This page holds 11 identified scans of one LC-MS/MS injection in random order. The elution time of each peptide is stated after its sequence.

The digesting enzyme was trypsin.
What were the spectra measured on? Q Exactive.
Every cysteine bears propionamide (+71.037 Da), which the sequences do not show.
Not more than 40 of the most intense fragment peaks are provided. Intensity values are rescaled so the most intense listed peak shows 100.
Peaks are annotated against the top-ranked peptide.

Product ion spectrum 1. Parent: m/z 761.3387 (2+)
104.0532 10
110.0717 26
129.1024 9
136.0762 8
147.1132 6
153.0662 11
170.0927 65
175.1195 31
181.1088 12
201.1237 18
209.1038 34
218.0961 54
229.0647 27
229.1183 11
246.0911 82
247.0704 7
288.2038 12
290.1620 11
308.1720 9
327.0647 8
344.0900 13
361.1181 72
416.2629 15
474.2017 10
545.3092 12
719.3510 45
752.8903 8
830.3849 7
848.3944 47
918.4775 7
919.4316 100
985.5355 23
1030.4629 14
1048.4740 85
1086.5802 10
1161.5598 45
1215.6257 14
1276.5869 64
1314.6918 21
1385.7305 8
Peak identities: 175.1195 [y(1)]; 288.2038 [y(2)]; 416.2629 [y(3)]; 545.3092 [y(4)]; 719.3510 [y(5)]; 848.3944 [y(6)]; 919.4316 [y(7)]; 1048.4740 [y(8)]; 1161.5598 [y(9)]; 1276.5869 [y(10)]; 246.0911 [b(2)]; 361.1181 [b(3)]; 474.2017 [b(4)]; 830.3849 [y(6)-H2O]; 1030.4629 [y(8)-H2O]; 229.0647 [b(2)-NH3]; 344.0900 [b(3)-NH3]; 218.0961 [a(2)]; 201.1237 [internal DL-CO]; 229.1183 [internal DL]; 104.0532 [immonium M]
Hits:
#1 NMDLEAECEQLR (prob. 99%)
tR = 31.7 min

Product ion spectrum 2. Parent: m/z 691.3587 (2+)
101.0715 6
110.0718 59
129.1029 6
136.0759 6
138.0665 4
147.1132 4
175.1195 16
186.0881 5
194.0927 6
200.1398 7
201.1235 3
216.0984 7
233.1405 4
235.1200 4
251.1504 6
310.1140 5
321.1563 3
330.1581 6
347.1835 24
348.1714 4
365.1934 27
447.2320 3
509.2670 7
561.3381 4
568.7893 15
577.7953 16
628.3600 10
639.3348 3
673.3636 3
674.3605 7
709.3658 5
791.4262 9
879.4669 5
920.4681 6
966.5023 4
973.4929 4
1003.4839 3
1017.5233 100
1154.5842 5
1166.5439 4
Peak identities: 175.1195 [y(1)]; 561.3381 [y(5)]; 791.4262 [y(7)]; 920.4681 [y(8)]; 1017.5233 [y(9)]; 509.2670 [y(9)++]; 1154.5842 [y(10)]; 577.7953 [y(10)++]; 365.1934 [b(3)]; 568.7893 [y(10)-H2O++]; 347.1835 [b(3)-H2O]; 348.1714 [b(3)-NH3]; 200.1398 [a(2)]; 235.1200 [internal HP]; 251.1504 [internal LH]; 110.0718 [immonium H]
Hits:
#1 NLHPETETALTR (prob. 99%)
tR = 20.9 min

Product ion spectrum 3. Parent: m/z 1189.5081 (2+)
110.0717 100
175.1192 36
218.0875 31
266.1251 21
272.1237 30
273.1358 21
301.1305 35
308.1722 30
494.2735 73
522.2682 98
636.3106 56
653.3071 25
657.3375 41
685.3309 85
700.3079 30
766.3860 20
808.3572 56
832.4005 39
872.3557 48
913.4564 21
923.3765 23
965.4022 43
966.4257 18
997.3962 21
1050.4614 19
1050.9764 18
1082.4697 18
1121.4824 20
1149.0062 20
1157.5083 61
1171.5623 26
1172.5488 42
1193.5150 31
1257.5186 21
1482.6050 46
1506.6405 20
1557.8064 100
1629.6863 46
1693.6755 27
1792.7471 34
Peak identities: 175.1192 [y(1)]; 700.3079 [y(5)]; 872.3557 [y(7)]; 1257.5186 [y(11)]; 1693.6755 [y(15)]; 997.3962 [y(17)++]; 272.1237 [b(3)]; 522.2682 [b(5)]; 685.3309 [b(6)]; 832.4005 [b(7)]; 1121.4824 [b(10)]; 1506.6405 [b(14)]; 636.3106 [y(5)-CH4SO]; 808.3572 [y(7)-CH4SO]; 1193.5150 [y(11)-CH4SO]; 1482.6050 [y(14)-CH4SO]; 1629.6863 [y(15)-CH4SO]; 1792.7471 [y(16)-CH4SO]; 965.4022 [y(17)-CH4SO++]; 494.2735 [a(5)]; 657.3375 [a(6)]; 1157.5083 [precursor-CH4SO++]; 308.1722 [internal GLH]; 110.0717 [immonium H]
Hits:
#1 VDGLHYFSSDNGVDGDQSYM[Oxidation]R (prob. 99%)
tR = 31.7 min

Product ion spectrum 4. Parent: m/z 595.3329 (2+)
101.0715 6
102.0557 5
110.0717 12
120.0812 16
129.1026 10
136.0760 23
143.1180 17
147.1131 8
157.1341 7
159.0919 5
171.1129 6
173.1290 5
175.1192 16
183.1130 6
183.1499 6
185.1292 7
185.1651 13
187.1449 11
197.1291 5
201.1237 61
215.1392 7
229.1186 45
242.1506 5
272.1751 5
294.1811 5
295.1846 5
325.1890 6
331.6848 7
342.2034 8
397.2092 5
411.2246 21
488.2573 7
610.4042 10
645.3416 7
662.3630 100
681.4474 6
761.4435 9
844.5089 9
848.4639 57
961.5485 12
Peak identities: 175.1192 [y(1)]; 662.3630 [y(6)]; 331.6848 [y(6)++]; 848.4639 [y(8)]; 961.5485 [y(9)]; 229.1186 [b(2)]; 342.2034 [b(3)]; 645.3416 [y(6)-NH3]; 411.2246 [b(4)-H2O]; 201.1237 [a(2)]; 197.1291 [internal VP]; 325.1890 [internal VPAG]; 136.0760 [immonium Y]
Hits:
#1 DLISVPAGVYR (prob. 99%)
tR = 38.5 min

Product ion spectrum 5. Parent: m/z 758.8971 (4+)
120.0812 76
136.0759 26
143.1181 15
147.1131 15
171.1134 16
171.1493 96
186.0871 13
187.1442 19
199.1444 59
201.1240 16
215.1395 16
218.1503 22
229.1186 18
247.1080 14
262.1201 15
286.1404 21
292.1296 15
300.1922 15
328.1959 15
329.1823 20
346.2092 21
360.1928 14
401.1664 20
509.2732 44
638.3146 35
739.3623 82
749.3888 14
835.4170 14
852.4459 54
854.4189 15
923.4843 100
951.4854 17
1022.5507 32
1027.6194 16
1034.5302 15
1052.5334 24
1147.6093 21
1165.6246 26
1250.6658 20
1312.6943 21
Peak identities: 147.1131 [y(1)]; 218.1503 [y(2)]; 346.2092 [y(3)]; 509.2732 [y(4)]; 638.3146 [y(5)]; 739.3623 [y(6)]; 852.4459 [y(7)]; 923.4843 [y(8)]; 1022.5507 [y(9)]; 1250.6658 [y(11)]; 199.1444 [b(2)]; 300.1922 [b(3)]; 951.4854 [b(9)]; 1052.5334 [b(10)]; 1165.6246 [b(11)]; 1312.6943 [b(12)]; 749.3888 [b(14)++]; 835.4170 [b(16)++]; 1147.6093 [b(22)++]; 201.1240 [y(2)-NH3]; 328.1959 [y(3)-H2O]; 329.1823 [y(3)-NH3]; 1034.5302 [b(10)-H2O]; 171.1493 [a(2)]; 143.1181 [internal GI-CO]; 171.1134 [internal GI]; 186.0871 [internal NA]; 187.1442 [internal TI-CO]; 215.1395 [internal TI]; 229.1186 [internal ID]; 262.1201 [internal FN]; 286.1404 [internal DGI]; 292.1296 [internal YQ]; 401.1664 [internal DGID]; 120.0812 [immonium F]; 136.0759 [immonium Y]
Hits:
#1 VVTIQDHSATLFNADGIDLVALTEYQAK (prob. 99%)
tR = 53.8 min

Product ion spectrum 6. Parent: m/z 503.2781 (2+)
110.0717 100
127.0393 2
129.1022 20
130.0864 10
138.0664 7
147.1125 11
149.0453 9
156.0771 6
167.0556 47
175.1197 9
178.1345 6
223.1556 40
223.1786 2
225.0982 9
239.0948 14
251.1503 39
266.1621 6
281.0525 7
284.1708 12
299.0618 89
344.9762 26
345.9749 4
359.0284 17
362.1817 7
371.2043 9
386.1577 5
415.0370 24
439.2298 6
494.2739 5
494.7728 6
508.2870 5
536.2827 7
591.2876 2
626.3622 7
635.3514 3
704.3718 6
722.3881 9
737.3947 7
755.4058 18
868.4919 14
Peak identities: 147.1125 [y(1)]; 284.1708 [y(2)]; 371.2043 [y(3)]; 626.3622 [y(6)]; 755.4058 [y(7)]; 868.4919 [y(8)]; 251.1503 [b(2)]; 536.2827 [b(5)]; 635.3514 [b(6)]; 722.3881 [b(7)]; 129.1022 [y(1)-H2O]; 130.0864 [y(1)-NH3]; 266.1621 [y(2)-H2O]; 737.3947 [y(7)-H2O]; 362.1817 [b(3)-H2O]; 704.3718 [b(7)-H2O]; 223.1556 [a(2)]; 508.2870 [a(5)]; 494.2739 [precursor-H2O++]; 225.0982 [internal SH]; 110.0717 [immonium H]
Hits:
#1 HLEGVVSHK (prob. 99%)
tR = 14.3 min

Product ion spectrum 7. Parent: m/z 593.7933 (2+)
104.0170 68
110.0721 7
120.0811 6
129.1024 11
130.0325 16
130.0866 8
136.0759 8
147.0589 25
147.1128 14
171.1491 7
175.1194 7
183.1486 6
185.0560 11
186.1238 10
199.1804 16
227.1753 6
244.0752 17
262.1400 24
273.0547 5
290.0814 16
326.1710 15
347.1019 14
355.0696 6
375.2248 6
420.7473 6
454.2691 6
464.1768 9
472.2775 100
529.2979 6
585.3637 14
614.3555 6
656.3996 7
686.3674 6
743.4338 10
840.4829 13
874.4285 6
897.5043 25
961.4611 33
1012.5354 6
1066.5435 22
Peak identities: 147.1128 [y(1)]; 262.1400 [y(2)]; 375.2248 [y(3)]; 472.2775 [y(4)]; 585.3637 [y(5)]; 656.3996 [y(6)]; 743.4338 [y(7)]; 840.4829 [y(8)]; 420.7473 [y(8)++]; 897.5043 [y(9)]; 1012.5354 [y(10)]; 290.0814 [b(2)]; 347.1019 [b(3)]; 129.1024 [y(1)-H2O]; 130.0866 [y(1)-NH3]; 454.2691 [y(4)-H2O]; 147.0589 [a(1)]; 326.1710 [internal PLD]
Hits:
#1 CDGPSALPLDK (prob. 99%)
tR = 26.7 min

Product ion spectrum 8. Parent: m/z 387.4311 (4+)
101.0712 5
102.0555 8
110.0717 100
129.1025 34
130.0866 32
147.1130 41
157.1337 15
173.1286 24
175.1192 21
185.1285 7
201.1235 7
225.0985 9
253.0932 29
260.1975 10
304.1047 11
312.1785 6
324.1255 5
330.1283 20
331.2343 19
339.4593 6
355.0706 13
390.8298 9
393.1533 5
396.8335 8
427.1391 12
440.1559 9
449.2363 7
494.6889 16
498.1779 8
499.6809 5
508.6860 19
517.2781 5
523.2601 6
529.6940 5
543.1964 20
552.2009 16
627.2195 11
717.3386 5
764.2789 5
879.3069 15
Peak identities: 147.1130 [y(1)]; 260.1975 [y(2)]; 331.2343 [y(3)]; 253.0932 [b(2)]; 427.1391 [b(3)]; 498.1779 [b(4)]; 627.2195 [b(5)]; 764.2789 [b(6)]; 879.3069 [b(7)]; 440.1559 [b(7)++]; 508.6860 [b(8)++]; 339.4593 [b(8)+++]; 552.2009 [b(9)++]; 129.1025 [y(1)-H2O]; 130.0866 [y(1)-NH3]; 499.6809 [b(8)-H2O++]; 543.1964 [b(9)-H2O++]; 225.0985 [a(2)]; 157.1337 [internal IA-CO]; 173.1286 [internal SI-CO]; 185.1285 [internal IA]; 201.1235 [internal SI]; 102.0555 [immonium E]; 110.0717 [immonium H]
Hits:
#1 HDCAEHDHSIAIK (prob. 90%)
tR = 15.5 min

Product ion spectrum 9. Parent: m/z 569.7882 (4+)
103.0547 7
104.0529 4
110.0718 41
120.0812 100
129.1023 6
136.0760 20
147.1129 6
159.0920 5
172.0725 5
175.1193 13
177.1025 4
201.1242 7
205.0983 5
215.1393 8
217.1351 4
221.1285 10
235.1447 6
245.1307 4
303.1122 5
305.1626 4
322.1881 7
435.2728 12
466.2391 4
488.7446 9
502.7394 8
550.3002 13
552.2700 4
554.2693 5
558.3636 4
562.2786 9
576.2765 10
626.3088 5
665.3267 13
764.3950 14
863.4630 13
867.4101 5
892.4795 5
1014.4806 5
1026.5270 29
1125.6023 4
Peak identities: 175.1193 [y(1)]; 322.1881 [y(2)]; 435.2728 [y(3)]; 550.3002 [y(4)]; 665.3267 [y(5)]; 764.3950 [y(6)]; 863.4630 [y(7)]; 1026.5270 [y(8)]; 1125.6023 [y(9)]; 205.0983 [b(2)]; 1014.4806 [b(9)]; 576.2765 [b(10)++]; 305.1626 [y(2)-NH3]; 177.1025 [a(2)]; 172.0725 [internal GN]; 215.1393 [internal TL]; 303.1122 [internal GNM]; 466.2391 [internal HTLN]; 104.0529 [immonium M]; 110.0718 [immonium H]; 120.0812 [immonium F]; 136.0760 [immonium Y]
Hits:
#1 FGNMVHTLNHVYVVDDIFR (prob. 99%)
tR = 44.9 min

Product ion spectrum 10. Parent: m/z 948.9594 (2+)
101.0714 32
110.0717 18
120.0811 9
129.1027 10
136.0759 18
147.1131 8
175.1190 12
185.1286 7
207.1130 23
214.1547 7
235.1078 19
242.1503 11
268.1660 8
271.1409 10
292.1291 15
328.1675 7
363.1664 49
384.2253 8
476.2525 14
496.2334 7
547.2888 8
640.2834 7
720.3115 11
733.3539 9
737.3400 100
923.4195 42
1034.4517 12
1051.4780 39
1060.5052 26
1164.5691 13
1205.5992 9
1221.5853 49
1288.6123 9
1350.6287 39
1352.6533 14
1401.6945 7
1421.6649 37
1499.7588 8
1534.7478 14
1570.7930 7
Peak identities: 175.1190 [y(1)]; 496.2334 [y(3)]; 640.2834 [y(5)]; 737.3400 [y(6)]; 923.4195 [y(7)]; 1051.4780 [y(8)]; 1164.5691 [y(9)]; 1221.5853 [y(10)]; 1350.6287 [y(11)]; 1421.6649 [y(12)]; 1534.7478 [y(13)]; 235.1078 [b(2)]; 363.1664 [b(3)]; 476.2525 [b(4)]; 547.2888 [b(5)]; 733.3539 [b(7)]; 720.3115 [y(6)-NH3]; 1034.4517 [y(8)-NH3]; 207.1130 [a(2)]; 185.1286 [internal LA]; 214.1547 [internal QL-CO]; 242.1503 [internal QL]; 292.1291 [internal YQ]; 101.0714 [immonium Q]; 120.0811 [immonium F]; 136.0759 [immonium Y]
Hits:
#1 AYQLAEGIQWPGSFCR (prob. 99%)
tR = 47.6 min

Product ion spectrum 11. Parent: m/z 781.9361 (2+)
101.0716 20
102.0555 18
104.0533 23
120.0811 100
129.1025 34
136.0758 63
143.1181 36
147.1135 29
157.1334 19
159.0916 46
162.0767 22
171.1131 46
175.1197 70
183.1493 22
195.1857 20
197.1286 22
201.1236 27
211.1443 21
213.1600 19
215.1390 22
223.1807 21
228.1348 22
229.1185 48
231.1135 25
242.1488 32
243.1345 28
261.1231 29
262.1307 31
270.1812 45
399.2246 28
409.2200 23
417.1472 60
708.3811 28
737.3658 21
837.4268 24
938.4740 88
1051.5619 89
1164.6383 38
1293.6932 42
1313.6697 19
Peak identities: 175.1197 [y(1)]; 409.2200 [y(3)]; 708.3811 [y(5)]; 837.4268 [y(6)]; 938.4740 [y(7)]; 1051.5619 [y(8)]; 1164.6383 [y(9)]; 1293.6932 [y(10)]; 171.1131 [b(2)]; 270.1812 [b(3)]; 399.2246 [b(4)]; 143.1181 [a(2)]; 197.1286 [internal LT-H2O]; 201.1236 [internal VE-CO]; 213.1600 [internal LV]; 215.1390 [internal LT]; 229.1185 [internal VE]; 243.1345 [internal EI]; 102.0555 [immonium E]; 136.0758 [immonium Y]; 159.0916 [immonium W]
Hits:
#1 GLVEILTEWLAYR (prob. 99%)
tR = 57.3 min